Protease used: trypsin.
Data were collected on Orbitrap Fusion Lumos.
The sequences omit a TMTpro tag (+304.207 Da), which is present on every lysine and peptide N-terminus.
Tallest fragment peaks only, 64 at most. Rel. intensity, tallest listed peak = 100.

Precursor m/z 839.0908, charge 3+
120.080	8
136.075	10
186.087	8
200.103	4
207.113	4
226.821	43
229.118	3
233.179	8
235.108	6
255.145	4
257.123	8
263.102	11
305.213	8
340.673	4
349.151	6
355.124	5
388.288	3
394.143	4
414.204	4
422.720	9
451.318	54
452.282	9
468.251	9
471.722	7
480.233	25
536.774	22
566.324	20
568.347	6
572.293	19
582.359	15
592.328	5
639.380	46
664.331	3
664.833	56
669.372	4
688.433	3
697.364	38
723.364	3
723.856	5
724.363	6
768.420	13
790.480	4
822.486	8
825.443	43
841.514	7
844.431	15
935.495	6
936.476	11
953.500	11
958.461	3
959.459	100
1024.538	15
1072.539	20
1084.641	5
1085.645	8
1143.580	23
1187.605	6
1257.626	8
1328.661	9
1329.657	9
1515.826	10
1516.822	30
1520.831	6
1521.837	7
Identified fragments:
ion	m/z
immonium F	120.080
immonium Y	136.075
internal AN	186.087
internal AQ	200.103
internal AY-CO	207.113
internal DL	229.118
internal AY	235.108
internal ANA	257.123
internal FD	263.102
cleaved tag	305.213
internal NAY	349.151
internal MFD	394.143
y1	451.318
b1	452.282
y6-H2O²⁺	468.251
b2	566.324
y2	582.359
y3	639.380
a3	669.372
b3	697.364
y4	768.420
y5	825.443
b4	844.431
y6-H2O	935.495
y6-NH3	936.476
y6	953.500
b5	959.459
y7	1024.538
b6	1072.539
b7	1143.580
y8	1187.605
b8	1257.626
b9	1328.661
b9+i	1329.657
Match: FNMFDLANAYAQGEGMK, probability 99%
PTMs: only the fixed ones
Chemical formula: C100[13C]14H173N23[15N]4O32S2
Precursor error: -1.1 ppm
Termini: one end was not made by the enzyme
Stretches of unproven order: none